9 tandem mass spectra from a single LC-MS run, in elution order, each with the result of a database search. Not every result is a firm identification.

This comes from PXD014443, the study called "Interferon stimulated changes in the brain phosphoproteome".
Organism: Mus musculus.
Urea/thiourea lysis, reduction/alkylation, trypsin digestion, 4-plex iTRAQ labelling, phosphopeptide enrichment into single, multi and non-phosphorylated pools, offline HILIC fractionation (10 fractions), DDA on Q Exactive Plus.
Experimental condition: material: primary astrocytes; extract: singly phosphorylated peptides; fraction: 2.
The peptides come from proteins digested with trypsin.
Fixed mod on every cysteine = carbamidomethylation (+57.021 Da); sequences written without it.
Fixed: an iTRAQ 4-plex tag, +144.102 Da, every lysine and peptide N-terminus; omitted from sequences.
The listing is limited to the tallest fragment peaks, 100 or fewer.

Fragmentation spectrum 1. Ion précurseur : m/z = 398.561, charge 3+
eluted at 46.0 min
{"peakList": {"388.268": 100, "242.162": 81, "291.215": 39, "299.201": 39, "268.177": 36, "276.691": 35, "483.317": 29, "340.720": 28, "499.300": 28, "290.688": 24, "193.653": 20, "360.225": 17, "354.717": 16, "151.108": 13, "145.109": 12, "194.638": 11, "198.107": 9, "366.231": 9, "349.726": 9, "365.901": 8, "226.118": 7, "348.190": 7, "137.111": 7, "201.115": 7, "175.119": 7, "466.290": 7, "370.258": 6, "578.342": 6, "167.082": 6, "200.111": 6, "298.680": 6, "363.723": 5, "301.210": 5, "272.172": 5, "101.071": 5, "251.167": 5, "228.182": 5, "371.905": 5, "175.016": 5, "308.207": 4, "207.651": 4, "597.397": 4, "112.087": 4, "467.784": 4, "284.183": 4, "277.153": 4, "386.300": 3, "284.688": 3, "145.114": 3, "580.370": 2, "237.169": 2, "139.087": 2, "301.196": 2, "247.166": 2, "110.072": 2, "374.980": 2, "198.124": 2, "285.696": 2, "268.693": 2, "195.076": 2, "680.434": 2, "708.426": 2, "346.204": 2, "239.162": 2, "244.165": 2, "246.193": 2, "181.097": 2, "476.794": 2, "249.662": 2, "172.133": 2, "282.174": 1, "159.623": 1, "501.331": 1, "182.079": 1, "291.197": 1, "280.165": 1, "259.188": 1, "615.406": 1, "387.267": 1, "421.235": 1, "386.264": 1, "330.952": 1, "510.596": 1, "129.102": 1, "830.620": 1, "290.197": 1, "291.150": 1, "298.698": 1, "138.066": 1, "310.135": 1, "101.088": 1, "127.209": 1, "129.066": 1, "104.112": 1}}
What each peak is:
| m/z | ion |
|---|---|
| 388.268 | y2 |
| 242.162 | b3-H3PO4 2+ |
| 291.215 | y1 |
| 483.317 | b3-H3PO4 |
| 499.300 | y3-NH3 |
| 290.688 | b4-H3PO4 2+ |
| 354.717 | b5-H3PO4 2+ |
| 151.108 | b1 2+ |
| 145.109 | tag ion |
| 194.638 | y2 2+ |
| 365.901 | p-H3PO4 3+ |
| 226.118 | int PQ |
| 370.258 | y2-H2O |
| 298.680 | y4-NH3 2+ |
| 301.210 | b1 |
| 101.071 | Imm-Q |
| 207.651 | b2 2+ |
| 112.087 | Imm-R-NH3 |
| 386.300 | a2 |
| 580.370 | b4-H3PO4 |
| 198.124 | int PQ-CO |
| 708.426 | b5-H3PO4 |
| 291.150 | b3 2+ |
Suggested sequence: RLS[Phospho]PQPK, probability 98%
Theoretical neutral mass: 1192.6573 Da | Bond coverage: 5 of 6 | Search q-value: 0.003 | Organism: Mus musculus

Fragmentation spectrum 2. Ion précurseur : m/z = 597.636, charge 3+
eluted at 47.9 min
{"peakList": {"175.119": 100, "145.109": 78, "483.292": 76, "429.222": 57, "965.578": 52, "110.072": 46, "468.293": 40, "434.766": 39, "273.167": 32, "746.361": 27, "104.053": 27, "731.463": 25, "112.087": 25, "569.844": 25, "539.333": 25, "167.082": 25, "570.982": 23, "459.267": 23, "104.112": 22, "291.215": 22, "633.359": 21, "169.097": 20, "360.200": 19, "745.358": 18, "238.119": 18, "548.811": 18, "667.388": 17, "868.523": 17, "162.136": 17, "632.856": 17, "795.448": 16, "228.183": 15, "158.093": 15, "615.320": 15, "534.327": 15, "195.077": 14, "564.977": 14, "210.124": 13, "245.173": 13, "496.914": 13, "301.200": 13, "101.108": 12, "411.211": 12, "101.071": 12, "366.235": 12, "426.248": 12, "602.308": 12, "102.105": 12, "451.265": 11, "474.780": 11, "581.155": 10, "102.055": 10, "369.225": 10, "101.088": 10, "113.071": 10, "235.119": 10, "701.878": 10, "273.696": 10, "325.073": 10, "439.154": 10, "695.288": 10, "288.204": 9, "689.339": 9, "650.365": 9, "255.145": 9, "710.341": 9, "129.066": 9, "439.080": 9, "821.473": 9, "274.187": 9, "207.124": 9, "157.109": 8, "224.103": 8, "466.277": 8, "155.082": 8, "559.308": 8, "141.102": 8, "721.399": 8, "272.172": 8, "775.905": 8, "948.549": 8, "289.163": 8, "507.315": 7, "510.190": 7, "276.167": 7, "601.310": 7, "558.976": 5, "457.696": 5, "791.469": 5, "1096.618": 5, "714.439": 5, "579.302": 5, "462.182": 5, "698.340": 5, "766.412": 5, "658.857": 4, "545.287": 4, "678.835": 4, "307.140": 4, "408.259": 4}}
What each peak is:
| m/z | ion |
|---|---|
| 175.119 | y1 |
| 145.109 | tag ion |
| 483.292 | y7 2+ |
| 429.222 | b3-H3PO4 |
| 965.578 | y7 |
| 110.072 | Imm-H |
| 434.766 | y6 2+ |
| 273.167 | b1 |
| 104.053 | Imm-M |
| 731.463 | y5 |
| 112.087 | Imm-R-NH3 |
| 459.267 | y4 |
| 633.359 | y10 2+ 13C |
| 169.097 | int PA |
| 360.200 | b2 |
| 548.811 | y8 2+ |
| 868.523 | y6 |
| 632.856 | y10 2+ |
| 158.093 | y1-NH3 |
| 564.977 | p-H3PO4 3+ |
| 245.173 | a1 |
| 101.071 | Imm-Q |
| 366.235 | y5 2+ |
| 426.248 | y6-NH3 2+ |
| 474.780 | y7-NH3 2+ |
| 235.119 | int PH |
| 695.288 | b5 |
| 207.124 | int PH-CO |
| 157.109 | y1-H2O |
| 141.102 | int PA-CO |
| 948.549 | y7-NH3 |
| 289.163 | y2 |
| 507.315 | int PHK |
| 791.469 | int PHKVAN |
| 1096.618 | y8 |
| 714.439 | y5-NH3 |
Suggested sequence: QSS[Phospho]PAMPHKVANR, probability 85%; QS[Phospho]SPAMPHKVANR, probability 10%
Theoretical neutral mass: 1789.8902 Da | Bond coverage: 10 of 12 | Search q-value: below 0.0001 | Organism: Mus musculus

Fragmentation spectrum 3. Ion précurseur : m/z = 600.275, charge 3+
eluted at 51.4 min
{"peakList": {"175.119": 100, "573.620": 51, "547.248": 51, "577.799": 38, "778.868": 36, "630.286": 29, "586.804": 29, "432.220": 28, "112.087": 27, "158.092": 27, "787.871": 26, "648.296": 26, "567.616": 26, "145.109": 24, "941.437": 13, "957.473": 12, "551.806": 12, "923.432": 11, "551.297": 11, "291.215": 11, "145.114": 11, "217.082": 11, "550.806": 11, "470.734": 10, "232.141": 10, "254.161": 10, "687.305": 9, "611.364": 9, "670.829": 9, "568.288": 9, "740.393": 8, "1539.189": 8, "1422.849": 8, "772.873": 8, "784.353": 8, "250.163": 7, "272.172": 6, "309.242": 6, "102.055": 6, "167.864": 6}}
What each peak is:
| m/z | ion |
|---|---|
| 175.119 | y1 |
| 547.248 | b4 |
| 577.799 | y10-H3PO4 2+ |
| 630.286 | b5-H2O |
| 432.220 | b3 |
| 112.087 | Imm-R-NH3 |
| 158.092 | y1-NH3 |
| 648.296 | b5 |
| 567.616 | p-H3PO4 3+ |
| 145.109 | tag ion |
| 217.082 | int DT |
| 470.734 | y8-H3PO4 2+ |
| 232.141 | b1 |
| 254.161 | int PR |
| 687.305 | y6-H3PO4 |
| 670.829 | y12-H3PO4 2+ |
| 102.055 | Imm-E |
Suggested sequence: SEADTLPRS[Phospho]GEQER, probability 99%
Theoretical neutral mass: 1797.8016 Da | Bond coverage: 5 of 13 | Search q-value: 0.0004 | Organism: Mus musculus

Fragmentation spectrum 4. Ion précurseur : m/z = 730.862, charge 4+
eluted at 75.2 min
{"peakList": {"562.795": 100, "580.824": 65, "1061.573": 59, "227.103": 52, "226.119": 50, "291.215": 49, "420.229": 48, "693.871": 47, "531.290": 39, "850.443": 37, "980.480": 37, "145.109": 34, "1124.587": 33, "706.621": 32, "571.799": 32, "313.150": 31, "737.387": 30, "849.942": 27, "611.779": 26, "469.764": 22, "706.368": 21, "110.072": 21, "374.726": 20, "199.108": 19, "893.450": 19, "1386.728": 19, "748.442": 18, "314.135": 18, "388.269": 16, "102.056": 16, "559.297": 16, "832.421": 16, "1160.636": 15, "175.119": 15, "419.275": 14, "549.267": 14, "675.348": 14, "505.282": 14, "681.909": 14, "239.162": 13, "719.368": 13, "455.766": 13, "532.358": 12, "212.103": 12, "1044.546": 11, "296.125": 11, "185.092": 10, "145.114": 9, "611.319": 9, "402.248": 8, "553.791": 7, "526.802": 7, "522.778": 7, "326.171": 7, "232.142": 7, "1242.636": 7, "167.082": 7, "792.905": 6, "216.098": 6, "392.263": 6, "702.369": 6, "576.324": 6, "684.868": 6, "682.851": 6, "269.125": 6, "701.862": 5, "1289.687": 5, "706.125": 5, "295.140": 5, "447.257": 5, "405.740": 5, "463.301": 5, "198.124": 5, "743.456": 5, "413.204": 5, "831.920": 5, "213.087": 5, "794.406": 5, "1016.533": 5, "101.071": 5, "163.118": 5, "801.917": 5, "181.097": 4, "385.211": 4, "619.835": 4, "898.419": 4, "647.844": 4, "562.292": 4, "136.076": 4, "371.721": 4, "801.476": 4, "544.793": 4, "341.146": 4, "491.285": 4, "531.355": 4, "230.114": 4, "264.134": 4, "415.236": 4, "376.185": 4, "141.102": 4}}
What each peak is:
| m/z | ion |
|---|---|
| 562.795 | b10-H3PO4 2+ |
| 580.824 | y9 2+ |
| 1061.573 | y8 |
| 227.103 | int PE |
| 226.119 | int PQ |
| 291.215 | y1 |
| 693.871 | y11 2+ |
| 531.290 | y8 2+ |
| 850.443 | y14 2+ 13C |
| 145.109 | tag ion |
| 1124.587 | b10-H3PO4 |
| 706.621 | p-H3PO4 4+ 13C |
| 313.150 | int PQS |
| 737.387 | y12 2+ |
| 849.942 | y14 2+ |
| 611.779 | b10 2+ |
| 469.764 | b8-H3PO4 2+ |
| 706.368 | p-H3PO4 4+ |
| 374.726 | y5 2+ |
| 199.108 | int PT |
| 1386.728 | y11 |
| 748.442 | y5 |
| 314.135 | int SPE |
| 102.056 | Imm-E |
| 559.297 | b4-NH3 |
| 1160.636 | y9 |
| 675.348 | b12-H3PO4 2+ |
| 505.282 | b9-H3PO4 2+ |
| 1044.546 | y8-NH3 |
| 296.125 | int SPE-H2O |
| 185.092 | int SP |
| 611.319 | b11-H3PO4 2+ |
| 522.778 | y8-NH3 2+ |
| 326.171 | int PEV |
| 232.142 | b1 |
| 167.082 | int SP-H2O |
| 792.905 | y13-NH3 2+ |
| 216.098 | int QS |
| 392.263 | y2 |
| 576.324 | b4 |
| 684.868 | y11-H2O 2+ |
| 1289.687 | y10 |
| 295.140 | int PQS-H2O |
| 463.301 | y3 |
| 198.124 | int PQ-CO |
| 413.204 | int SPEV |
| 831.920 | b15-H3PO4 2+ |
| 213.087 | int DP |
| 101.071 | Imm-Q |
| 181.097 | int PT-H2O |
| 341.146 | int DPQ |
Suggested sequence: SSTRPPS[Phospho]VADPQSPEVPTDREATK, probability 90%; SS[Phospho]TRPPSVADPQSPEVPTDREATK, probability 5%
Theoretical neutral mass: 2919.4219 Da | Bond coverage: 12 of 23 | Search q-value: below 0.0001 | Organism: Mus musculus

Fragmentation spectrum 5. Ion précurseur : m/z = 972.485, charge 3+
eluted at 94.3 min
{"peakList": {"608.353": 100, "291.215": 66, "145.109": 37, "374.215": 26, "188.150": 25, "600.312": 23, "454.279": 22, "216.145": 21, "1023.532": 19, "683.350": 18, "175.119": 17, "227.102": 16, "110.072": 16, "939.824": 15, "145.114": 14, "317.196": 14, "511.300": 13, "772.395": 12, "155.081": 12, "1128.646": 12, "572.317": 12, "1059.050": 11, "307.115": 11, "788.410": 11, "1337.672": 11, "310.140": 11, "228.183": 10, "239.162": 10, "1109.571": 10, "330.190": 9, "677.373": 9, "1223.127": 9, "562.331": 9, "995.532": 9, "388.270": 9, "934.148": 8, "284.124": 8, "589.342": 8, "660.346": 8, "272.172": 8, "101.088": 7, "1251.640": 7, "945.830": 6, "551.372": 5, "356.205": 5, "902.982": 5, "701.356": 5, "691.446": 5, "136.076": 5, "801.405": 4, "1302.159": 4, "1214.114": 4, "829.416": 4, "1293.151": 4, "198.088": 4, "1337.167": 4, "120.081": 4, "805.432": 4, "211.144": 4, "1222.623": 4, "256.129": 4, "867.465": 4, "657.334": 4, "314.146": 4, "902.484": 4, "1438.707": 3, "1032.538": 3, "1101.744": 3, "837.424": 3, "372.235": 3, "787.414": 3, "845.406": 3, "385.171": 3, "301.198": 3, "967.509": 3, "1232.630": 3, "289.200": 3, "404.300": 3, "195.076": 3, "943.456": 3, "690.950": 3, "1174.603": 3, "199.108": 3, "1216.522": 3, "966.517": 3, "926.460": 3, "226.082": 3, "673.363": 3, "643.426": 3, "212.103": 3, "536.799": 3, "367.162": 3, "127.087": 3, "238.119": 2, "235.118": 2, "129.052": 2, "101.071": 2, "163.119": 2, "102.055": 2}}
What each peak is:
| m/z | ion |
|---|---|
| 608.353 | y4 |
| 291.215 | y1 |
| 145.109 | tag ion |
| 374.215 | b3 |
| 188.150 | a1 |
| 600.312 | b5 |
| 454.279 | y2 |
| 216.145 | b1 |
| 1023.532 | y21-H3PO4 2+ |
| 683.350 | b6-H2O |
| 227.102 | int PE |
| 939.824 | p-H3PO4 3+ |
| 317.196 | b2 |
| 511.300 | y3 |
| 772.395 | b7 |
| 155.081 | int GP |
| 1128.646 | y9-H3PO4 |
| 572.317 | a5 |
| 1059.050 | y22-H3PO4 2+ |
| 1109.571 | y23-H3PO4 2+ |
| 677.373 | y5-H3PO4 |
| 1223.127 | y25-H3PO4 2+ 13C |
| 284.124 | int GPE |
| 356.205 | b3-H2O |
| 902.982 | y17-H3PO4 2+ 13C |
| 701.356 | b6 |
| 136.076 | Imm-Y |
| 829.416 | b8 |
| 805.432 | y6-H3PO4 |
| 211.144 | int PI |
| 1222.623 | y25-H3PO4 2+ |
| 256.129 | int TGP |
| 902.484 | y17-H3PO4 2+ |
| 845.406 | b19 2+ |
| 385.171 | int TGPE |
| 289.200 | a2 |
| 943.456 | b10 |
| 199.108 | int PE-CO |
| 966.517 | y19-H3PO4 2+ |
| 673.363 | a6 |
| 127.087 | int GP-CO |
| 238.119 | int TGP-H2O |
| 101.071 | Imm-Q |
| 102.055 | Imm-E |
Suggested sequence: ATGPETAGGGAAGGGGGYRPIIQS[Phospho]PGYK, probability 99%
Theoretical neutral mass: 2914.4218 Da | Bond coverage: 13 of 27 | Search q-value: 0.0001 | Organism: Mus musculus

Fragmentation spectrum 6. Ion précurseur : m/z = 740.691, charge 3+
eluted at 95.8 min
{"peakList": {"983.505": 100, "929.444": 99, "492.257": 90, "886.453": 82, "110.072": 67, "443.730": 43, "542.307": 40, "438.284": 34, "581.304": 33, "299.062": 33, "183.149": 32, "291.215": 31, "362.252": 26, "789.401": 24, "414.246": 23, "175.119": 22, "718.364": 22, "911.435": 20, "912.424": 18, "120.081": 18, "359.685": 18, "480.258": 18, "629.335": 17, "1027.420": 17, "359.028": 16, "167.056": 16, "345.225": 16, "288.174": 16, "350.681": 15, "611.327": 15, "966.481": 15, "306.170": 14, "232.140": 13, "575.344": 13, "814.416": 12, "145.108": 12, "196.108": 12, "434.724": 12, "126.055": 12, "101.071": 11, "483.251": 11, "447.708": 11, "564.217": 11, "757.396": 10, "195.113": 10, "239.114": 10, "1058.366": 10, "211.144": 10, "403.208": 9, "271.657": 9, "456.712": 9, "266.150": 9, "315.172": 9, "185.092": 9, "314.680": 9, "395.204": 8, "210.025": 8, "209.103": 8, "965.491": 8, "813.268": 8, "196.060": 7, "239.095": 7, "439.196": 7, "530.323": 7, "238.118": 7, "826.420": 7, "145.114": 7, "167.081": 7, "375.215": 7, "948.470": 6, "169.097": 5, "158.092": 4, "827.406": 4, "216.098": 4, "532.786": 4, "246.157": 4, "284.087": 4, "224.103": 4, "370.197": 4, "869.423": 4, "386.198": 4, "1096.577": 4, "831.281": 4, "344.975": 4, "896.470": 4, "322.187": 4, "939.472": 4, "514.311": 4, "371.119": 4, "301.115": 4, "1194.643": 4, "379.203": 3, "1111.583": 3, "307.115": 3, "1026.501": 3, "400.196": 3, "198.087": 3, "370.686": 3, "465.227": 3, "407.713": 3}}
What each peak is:
| m/z | ion |
|---|---|
| 983.505 | y9 |
| 929.444 | b8-H3PO4 |
| 492.257 | y9 2+ |
| 886.453 | y8 |
| 110.072 | Imm-H |
| 443.730 | y8 2+ |
| 542.307 | b4-H3PO4 |
| 581.304 | y5 |
| 183.149 | int PL-CO |
| 789.401 | y7 |
| 414.246 | b3-H3PO4 |
| 175.119 | y1 |
| 718.364 | y6 |
| 120.081 | Imm-F |
| 359.685 | y6 2+ |
| 480.258 | y4 |
| 629.335 | b5-H3PO4 |
| 1027.420 | b8 |
| 345.225 | b2 |
| 350.681 | y6-H2O 2+ |
| 966.481 | y9-NH3 |
| 232.140 | b1 |
| 814.416 | b7-H3PO4 |
| 145.108 | tag ion |
| 434.724 | y8-H2O 2+ |
| 101.071 | Imm-Q |
| 483.251 | y9-H2O 2+ |
| 757.396 | b6-H3PO4 |
| 195.113 | int PP |
| 239.114 | int HT |
| 211.144 | int PL |
| 403.208 | int PPAH |
| 266.150 | int PPA |
| 395.204 | y7 2+ |
| 209.103 | int AH |
| 965.491 | y9-H2O |
| 169.097 | int PA |
| 158.092 | y1-NH3 |
| 216.098 | int QS |
| 869.423 | y8-NH3 |
| 386.198 | y7-H2O 2+ |
| 322.187 | y2 |
| 301.115 | int QGD |
| 1026.501 | b9-H3PO4 |
| 198.087 | int QS-H2O |
Suggested sequence: SLS[Phospho]QSQGDPLPPAHTGTFR, probability 90%; SLSQS[Phospho]QGDPLPPAHTGTFR, probability 5%
Theoretical neutral mass: 2219.0494 Da | Bond coverage: 11 of 18 | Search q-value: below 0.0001 | Organism: Mus musculus

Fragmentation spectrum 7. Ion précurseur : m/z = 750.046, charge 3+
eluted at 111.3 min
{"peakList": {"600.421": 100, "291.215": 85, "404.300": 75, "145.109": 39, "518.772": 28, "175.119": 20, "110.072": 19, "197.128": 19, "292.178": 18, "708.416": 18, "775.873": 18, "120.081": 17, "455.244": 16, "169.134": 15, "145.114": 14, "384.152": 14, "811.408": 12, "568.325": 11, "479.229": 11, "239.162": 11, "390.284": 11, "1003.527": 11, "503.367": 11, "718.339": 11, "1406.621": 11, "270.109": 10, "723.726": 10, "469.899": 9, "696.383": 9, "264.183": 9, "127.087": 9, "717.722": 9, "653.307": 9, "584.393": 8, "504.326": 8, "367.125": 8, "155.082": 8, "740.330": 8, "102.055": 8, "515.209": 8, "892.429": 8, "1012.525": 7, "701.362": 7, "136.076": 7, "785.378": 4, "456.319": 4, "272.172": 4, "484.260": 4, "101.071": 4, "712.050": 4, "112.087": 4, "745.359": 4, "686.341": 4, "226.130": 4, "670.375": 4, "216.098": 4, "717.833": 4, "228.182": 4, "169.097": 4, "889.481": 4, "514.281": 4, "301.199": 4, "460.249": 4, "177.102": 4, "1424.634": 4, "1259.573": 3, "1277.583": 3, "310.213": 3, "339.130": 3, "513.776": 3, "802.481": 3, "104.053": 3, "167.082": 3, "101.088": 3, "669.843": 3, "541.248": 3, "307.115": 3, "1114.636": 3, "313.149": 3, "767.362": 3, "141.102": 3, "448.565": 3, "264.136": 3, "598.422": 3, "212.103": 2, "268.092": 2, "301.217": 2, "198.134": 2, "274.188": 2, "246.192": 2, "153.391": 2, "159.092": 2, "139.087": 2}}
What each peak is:
| m/z | ion |
|---|---|
| 600.421 | y4 |
| 291.215 | y1 |
| 404.300 | y2 |
| 145.109 | tag ion |
| 518.772 | b7-H3PO4 2+ |
| 197.128 | int PV |
| 292.178 | b1 |
| 775.873 | b12-H3PO4 2+ |
| 120.081 | Imm-F |
| 455.244 | b2 |
| 169.134 | int PV-CO |
| 811.408 | b5 |
| 568.325 | b3 |
| 503.367 | y3 |
| 696.383 | b4 |
| 264.183 | a1 |
| 515.209 | int PSQSD |
| 136.076 | Imm-Y |
| 484.260 | b6 2+ |
| 101.071 | Imm-Q |
| 112.087 | Imm-R-NH3 |
| 670.375 | y11-H3PO4 2+ |
| 216.098 | int SQ |
| 310.213 | int PVL |
| 802.481 | y6 |
| 1114.636 | y9 |
| 313.149 | int PSQ |
| 198.134 | int PV 13C |
| 274.188 | y1-NH3 |
Suggested sequence: FYLQDRS[Phospho]PSQSDPVLK, probability 98%
Theoretical neutral mass: 2247.1180 Da | Bond coverage: 12 of 15 | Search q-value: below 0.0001 | Organism: Mus musculus

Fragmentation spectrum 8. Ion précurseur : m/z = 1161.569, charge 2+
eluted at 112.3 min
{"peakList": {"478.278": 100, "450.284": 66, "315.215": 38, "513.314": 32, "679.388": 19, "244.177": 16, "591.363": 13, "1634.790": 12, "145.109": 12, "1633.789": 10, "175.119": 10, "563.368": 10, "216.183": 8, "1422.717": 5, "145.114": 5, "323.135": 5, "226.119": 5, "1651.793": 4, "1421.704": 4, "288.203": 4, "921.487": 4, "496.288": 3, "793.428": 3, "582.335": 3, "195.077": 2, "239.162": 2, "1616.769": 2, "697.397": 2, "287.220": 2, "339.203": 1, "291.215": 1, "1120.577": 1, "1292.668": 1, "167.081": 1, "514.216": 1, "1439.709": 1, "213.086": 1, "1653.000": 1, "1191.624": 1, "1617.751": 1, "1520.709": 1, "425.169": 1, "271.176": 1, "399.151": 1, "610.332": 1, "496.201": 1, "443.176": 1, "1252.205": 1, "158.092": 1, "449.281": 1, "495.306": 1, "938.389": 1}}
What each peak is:
| m/z | ion |
|---|---|
| 478.278 | b3 |
| 450.284 | a3 |
| 315.215 | b2 |
| 513.314 | y4 |
| 679.388 | y6-H3PO4 |
| 244.177 | b1 |
| 591.363 | b4 |
| 1634.790 | y15-H3PO4 13C |
| 145.109 | tag ion |
| 1633.789 | y15-H3PO4 |
| 175.119 | y1 |
| 563.368 | a4 |
| 216.183 | a1 |
| 1422.717 | y13-H3PO4 13C |
| 226.119 | int PQ |
| 1421.704 | y13-H3PO4 |
| 288.203 | y2 |
| 921.487 | y8-H3PO4 |
| 496.288 | y4-NH3 |
| 793.428 | y7-H3PO4 |
| 582.335 | y5-H3PO4 |
| 287.220 | a2 |
| 339.203 | int PQL |
| 1120.577 | y10-H3PO4 |
| 1292.668 | y12-H3PO4 |
| 514.216 | int PDETA |
| 213.086 | int PD |
| 1191.624 | y11-H3PO4 |
| 271.176 | y2-NH3 |
| 443.176 | int PDET |
| 158.092 | y1-NH3 |
| 495.306 | y4-H2O |
Suggested sequence: VAYIPDETAAQQNPS[Phospho]PQLR, probability 99%
Theoretical neutral mass: 2321.1175 Da | Bond coverage: 7 of 18 | Organism: Mus musculus

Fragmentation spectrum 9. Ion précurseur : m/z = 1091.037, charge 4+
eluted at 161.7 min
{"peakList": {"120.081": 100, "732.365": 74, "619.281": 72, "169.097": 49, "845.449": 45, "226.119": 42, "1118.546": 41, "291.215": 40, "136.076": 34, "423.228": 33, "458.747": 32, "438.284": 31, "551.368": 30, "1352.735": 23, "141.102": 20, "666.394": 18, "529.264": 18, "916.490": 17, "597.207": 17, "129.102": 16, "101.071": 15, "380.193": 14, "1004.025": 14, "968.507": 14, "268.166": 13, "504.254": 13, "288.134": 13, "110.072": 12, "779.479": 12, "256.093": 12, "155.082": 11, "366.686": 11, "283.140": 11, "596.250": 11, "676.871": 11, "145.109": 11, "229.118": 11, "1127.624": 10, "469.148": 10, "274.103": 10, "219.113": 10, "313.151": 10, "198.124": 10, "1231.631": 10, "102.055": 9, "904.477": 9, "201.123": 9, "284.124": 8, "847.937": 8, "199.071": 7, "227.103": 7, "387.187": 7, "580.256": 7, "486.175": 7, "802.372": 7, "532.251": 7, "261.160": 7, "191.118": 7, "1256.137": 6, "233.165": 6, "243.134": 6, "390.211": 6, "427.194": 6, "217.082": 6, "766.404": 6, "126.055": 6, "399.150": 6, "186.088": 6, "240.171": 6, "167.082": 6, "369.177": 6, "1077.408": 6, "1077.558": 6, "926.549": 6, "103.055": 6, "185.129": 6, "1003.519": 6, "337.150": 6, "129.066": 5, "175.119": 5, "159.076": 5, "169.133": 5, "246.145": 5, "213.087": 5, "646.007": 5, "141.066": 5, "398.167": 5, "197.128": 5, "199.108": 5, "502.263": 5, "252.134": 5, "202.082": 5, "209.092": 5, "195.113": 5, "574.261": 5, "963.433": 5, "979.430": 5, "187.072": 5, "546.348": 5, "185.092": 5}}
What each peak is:
| m/z | ion |
|---|---|
| 120.081 | Imm-F |
| 732.365 | b6 |
| 619.281 | b5 |
| 169.097 | int PA |
| 845.449 | b7 |
| 226.119 | int QP |
| 1118.546 | b10 |
| 291.215 | y1 |
| 438.284 | y2 |
| 551.368 | y3 |
| 1352.735 | y10 |
| 141.102 | int PA-CO |
| 666.394 | y4 |
| 916.490 | b8 |
| 101.071 | Imm-Q |
| 380.193 | int PPGQ |
| 268.166 | int PAV |
| 504.254 | b4 |
| 779.479 | y5 |
| 256.093 | int ASD-H2O |
| 155.082 | int PG |
| 283.140 | int PGQ |
| 676.871 | y10 2+ |
| 145.109 | tag ion |
| 229.118 | int DL |
| 1127.624 | y8 |
| 274.103 | int ASD |
| 219.113 | int FA |
| 313.151 | int PQS |
| 198.124 | int QP-CO |
| 1231.631 | b11 |
| 102.055 | Imm-E |
| 201.123 | int DL-CO |
| 199.071 | int SE-H2O |
| 227.103 | int EP |
| 387.187 | int LASD |
| 261.160 | int IF |
| 191.118 | int FA-CO |
| 233.165 | int IF-CO |
| 390.211 | b3 |
| 427.194 | int PQSN |
| 217.082 | int SE |
| 186.088 | int AN |
| 926.549 | y6 |
| 185.129 | int LA |
| 1003.519 | b9 |
| 159.076 | int SA |
| 169.133 | int VP-CO |
| 141.066 | int SA-H2O |
| 197.128 | int VP |
| 199.108 | int PT |
| 252.134 | int PPG |
| 202.082 | int SN |
| 209.092 | int EP-H2O |
| 195.113 | int PP |
| 574.261 | int PQSNF |
Suggested sequence: SSANDLLASDIFASEPPGQM[Oxidation]S[Phospho]PTGQPAVPQSNFLDLFK, probability 65%; SSANDLLASDIFAS[Phospho]EPPGQM[Oxidation]SPTGQPAVPQSNFLDLFK, probability 15%; SSANDLLASDIFASEPPGQM[Oxidation]SPT[Phospho]GQPAVPQSNFLDLFK, probability 5%
Organism: Mus musculus